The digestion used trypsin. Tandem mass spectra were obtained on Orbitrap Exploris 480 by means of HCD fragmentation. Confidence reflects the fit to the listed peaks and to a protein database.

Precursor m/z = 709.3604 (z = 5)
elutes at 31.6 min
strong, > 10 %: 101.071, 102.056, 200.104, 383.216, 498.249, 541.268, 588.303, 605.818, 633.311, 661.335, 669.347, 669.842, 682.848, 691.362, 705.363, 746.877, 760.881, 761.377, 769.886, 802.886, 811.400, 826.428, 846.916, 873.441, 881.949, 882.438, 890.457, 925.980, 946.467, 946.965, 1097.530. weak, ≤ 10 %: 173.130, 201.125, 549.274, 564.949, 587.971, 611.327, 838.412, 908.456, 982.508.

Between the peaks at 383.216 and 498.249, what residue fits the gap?
The distance between the peaks is 115.033, which fits the residue mass of aspartate (D), 115.027.

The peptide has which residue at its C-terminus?
Arginine, written R.

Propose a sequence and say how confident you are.
1. SLDQAVKEHDAAVQEAAQIEAQLDQDKLDHAR	secure, 99%

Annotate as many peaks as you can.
{"383.216": "y3", "498.249": "y4", "611.327": "y5", "982.508": "y8", "1097.530": "y9", "549.274": "y9 2+", "605.818": "y10 2+", "669.842": "y11 2+", "705.363": "y12 2+", "769.886": "y13 2+", "826.428": "y14 2+", "890.457": "y15 2+", "925.980": "y16 2+", "201.125": "b2", "633.311": "b12 2+", "682.848": "b13 2+", "746.877": "b14 2+", "811.400": "b15 2+", "541.268": "b15 3+", "846.916": "b16 2+", "564.949": "b16 3+", "882.438": "b17 2+", "946.467": "b18 2+", "661.335": "y11-NH3 2+", "760.881": "y13-H2O 2+", "761.377": "y13-NH3 2+", "881.949": "y15-NH3 2+", "802.886": "b15-NH3 2+", "838.412": "b16-NH3 2+", "873.441": "b17-H2O 2+", "173.130": "a2", "200.104": "internal-QA", "101.071": "Q immonium", "102.056": "E immonium", "946.965": "b18 2+ M+1"}

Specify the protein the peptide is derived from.
HlyD family secretion protein (C3Y92_16305, A0A4P6I436, Solidesulfovibrio carbinolicus), residues 141 to 172.